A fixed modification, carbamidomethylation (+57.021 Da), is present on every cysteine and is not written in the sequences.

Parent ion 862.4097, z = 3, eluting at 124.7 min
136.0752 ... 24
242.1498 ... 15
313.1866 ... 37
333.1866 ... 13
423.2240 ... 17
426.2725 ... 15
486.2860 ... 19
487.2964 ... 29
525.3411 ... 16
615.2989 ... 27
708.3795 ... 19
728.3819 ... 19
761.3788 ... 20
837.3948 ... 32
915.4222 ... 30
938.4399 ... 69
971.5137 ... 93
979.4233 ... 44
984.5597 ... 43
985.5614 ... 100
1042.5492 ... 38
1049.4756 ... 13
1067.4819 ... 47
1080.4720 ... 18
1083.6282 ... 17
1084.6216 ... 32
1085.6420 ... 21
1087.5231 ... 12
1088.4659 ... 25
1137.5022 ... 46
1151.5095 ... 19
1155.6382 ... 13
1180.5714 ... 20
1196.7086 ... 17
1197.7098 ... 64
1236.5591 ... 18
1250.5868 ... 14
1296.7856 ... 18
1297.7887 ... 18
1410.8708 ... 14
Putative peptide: IQQGWFDFDVVVATPDMM(ox)GEVGK, probability 45% / IQQGWFDFDVVVATPDM(ox)MGEVGK, probability 45%
Annotation under the best match:
979.4233,y9
1080.4720,y10
1151.5095,y11
1250.5868,y12
242.1498,b2
1137.5022,b9
915.4222,y9-CH4SO

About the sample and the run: The sample analysed here came from Staphylococcus aureus. Cleaved with trypsin. Measured on Orbitrap Fusion Lumos.